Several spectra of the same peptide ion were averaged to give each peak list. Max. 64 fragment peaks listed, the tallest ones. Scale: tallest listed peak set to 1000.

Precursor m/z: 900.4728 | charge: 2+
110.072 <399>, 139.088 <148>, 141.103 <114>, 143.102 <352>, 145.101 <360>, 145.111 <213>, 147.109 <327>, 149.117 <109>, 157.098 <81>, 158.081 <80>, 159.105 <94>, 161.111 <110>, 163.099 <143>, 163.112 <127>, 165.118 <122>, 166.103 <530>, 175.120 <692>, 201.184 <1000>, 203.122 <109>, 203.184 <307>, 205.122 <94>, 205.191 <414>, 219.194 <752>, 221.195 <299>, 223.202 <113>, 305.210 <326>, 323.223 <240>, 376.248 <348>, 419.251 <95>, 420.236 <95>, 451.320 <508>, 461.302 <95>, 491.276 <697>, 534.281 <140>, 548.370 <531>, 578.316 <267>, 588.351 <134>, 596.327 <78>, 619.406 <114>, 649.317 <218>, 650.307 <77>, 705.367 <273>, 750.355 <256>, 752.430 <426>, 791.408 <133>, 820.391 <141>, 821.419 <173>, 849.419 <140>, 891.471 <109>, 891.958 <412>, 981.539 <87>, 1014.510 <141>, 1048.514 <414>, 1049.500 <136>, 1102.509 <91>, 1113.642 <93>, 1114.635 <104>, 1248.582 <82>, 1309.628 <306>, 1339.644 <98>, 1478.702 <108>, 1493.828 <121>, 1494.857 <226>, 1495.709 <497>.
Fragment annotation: 451.32 is y1, 891.96 is precursor-NH3++, 110.07 is immonium H, 305.21 is whole tag, 750.36 is b4, 649.32 is b3, 821.42 is a5, 849.42 is b5, 534.28 is b2, 891.47 is precursor-H2O++, 419.25 is b1, 1248.58 is b8
ID: [+304.2054]-NN[+0.9840]DTVHDFTK[+304.2054] (prob. 55%) or [+304.2054]-N[+0.9840]NDTVHDFTK[+304.2054] (prob. 40%)

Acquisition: The sample comes from Escherichia coli. The peptide ions were fragmented by HCD.